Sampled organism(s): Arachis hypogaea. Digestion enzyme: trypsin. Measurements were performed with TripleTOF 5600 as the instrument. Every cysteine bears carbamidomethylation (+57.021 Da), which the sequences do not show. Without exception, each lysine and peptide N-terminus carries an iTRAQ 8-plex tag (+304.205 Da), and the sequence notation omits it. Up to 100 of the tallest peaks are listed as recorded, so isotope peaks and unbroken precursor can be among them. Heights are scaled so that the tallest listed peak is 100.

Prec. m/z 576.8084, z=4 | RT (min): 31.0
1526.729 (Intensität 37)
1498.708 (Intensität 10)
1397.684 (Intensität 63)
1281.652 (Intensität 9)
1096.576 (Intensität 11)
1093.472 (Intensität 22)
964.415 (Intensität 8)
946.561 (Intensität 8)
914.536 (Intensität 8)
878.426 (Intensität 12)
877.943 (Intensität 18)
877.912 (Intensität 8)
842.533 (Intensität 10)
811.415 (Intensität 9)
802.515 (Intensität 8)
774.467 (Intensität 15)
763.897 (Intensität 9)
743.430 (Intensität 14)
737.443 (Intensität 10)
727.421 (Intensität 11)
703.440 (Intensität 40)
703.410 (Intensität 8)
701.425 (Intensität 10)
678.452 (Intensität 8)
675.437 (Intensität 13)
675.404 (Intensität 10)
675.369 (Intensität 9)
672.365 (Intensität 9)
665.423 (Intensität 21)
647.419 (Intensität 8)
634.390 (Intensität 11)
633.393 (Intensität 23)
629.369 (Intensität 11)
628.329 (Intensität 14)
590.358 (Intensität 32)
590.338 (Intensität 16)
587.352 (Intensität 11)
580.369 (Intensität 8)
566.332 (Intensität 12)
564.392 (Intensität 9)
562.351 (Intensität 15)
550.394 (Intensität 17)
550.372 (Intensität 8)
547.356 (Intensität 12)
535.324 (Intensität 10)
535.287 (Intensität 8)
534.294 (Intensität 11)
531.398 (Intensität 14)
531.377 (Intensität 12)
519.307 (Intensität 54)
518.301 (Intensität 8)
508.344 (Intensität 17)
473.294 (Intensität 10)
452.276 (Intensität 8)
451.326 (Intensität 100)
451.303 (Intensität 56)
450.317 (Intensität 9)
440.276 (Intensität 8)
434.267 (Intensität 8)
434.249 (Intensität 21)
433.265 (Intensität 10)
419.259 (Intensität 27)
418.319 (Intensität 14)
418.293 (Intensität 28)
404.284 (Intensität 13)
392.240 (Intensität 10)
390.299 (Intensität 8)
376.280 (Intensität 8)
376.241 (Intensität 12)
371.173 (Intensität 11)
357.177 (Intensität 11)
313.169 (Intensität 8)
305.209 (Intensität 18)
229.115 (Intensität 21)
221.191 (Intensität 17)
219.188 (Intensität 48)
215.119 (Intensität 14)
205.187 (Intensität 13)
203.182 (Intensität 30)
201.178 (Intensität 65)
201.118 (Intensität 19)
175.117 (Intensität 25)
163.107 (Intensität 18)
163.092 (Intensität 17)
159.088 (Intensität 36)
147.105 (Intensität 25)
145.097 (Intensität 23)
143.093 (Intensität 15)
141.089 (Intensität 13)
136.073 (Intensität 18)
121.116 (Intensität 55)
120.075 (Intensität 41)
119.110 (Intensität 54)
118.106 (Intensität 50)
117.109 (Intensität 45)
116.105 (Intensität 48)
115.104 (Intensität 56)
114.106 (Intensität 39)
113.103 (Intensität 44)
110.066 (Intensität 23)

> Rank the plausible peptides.
ETFEREWDELDVK, probability 99%

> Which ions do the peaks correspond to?
113.103 (tag reporter), 114.106 (tag reporter), 115.104 (tag reporter), 116.105 (tag reporter), 117.109 (tag reporter), 118.106 (tag reporter), 119.110 (tag reporter), 121.116 (tag reporter), 451.326 (y1), 550.394 (y2), 647.419 (y3-H2O), 665.423 (y3), 811.415 (b4), 1096.576 (b6), 1397.684 (b8), 1526.729 (b9)

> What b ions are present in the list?
b4, b6, b8 and b9.

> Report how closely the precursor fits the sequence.
m/z calculated: 576.8047. Resulting error: +6.5 ppm.

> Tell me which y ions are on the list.
y1, y2 and y3.